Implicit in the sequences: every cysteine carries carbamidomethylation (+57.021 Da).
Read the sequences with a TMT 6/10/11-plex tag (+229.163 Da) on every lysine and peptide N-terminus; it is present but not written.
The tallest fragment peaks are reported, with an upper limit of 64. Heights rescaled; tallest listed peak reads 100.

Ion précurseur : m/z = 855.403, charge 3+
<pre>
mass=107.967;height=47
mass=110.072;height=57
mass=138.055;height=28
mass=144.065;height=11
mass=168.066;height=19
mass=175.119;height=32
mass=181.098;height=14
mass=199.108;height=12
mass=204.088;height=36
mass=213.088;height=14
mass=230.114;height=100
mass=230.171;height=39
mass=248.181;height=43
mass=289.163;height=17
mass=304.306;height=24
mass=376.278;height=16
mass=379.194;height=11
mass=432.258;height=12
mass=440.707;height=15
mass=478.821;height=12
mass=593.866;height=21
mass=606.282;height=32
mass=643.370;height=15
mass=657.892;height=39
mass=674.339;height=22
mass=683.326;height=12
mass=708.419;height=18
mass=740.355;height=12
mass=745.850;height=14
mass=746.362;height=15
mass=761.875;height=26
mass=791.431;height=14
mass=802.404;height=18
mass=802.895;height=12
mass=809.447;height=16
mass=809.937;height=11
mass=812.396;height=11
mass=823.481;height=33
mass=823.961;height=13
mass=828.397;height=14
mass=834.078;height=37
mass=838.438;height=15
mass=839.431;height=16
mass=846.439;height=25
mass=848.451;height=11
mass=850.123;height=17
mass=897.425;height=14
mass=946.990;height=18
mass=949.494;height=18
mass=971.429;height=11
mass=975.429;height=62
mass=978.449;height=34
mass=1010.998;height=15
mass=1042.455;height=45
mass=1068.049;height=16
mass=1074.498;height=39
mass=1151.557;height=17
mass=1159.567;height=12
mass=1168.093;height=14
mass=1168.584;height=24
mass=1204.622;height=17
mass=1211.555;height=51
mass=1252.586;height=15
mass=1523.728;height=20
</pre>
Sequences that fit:
#1 FTM(ox)DCAAPTIHVYEQHENR, 99%
Theoretical neutral mass: 2563.1787 Da
Cleavages seen: 8 of 18
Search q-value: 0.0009
Protein match: ER membrane protein complex subunit 8 (Emc8, Q5FVL2)
Species: Rattus norvegicus
Order not shown by the fragments: F1-D4, C5-A7, P8-I10, Y13-E14, Q15-E17
Peaks accounted for:
- 175.119: y1 +R
- 289.163: y2 +N
- 683.326: y5 +QHE
- 975.429: y7 +YE
- 1074.498: y8 +V
- 1211.555: y9 +H
- 606.282: y9²⁺
- 761.875: y12²⁺ +PTI
- 740.355: b4
- 1042.455: b7 +CAA
- 745.850: b11²⁺
- 110.072: imm(H)
- 230.171: cleaved tag

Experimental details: Origin (species): Rattus norvegicus. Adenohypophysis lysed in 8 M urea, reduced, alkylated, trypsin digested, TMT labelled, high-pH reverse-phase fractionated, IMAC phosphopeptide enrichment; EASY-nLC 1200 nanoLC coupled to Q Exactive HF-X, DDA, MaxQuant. Protease for the digest: trypsin. Fragmentation mode: HCD.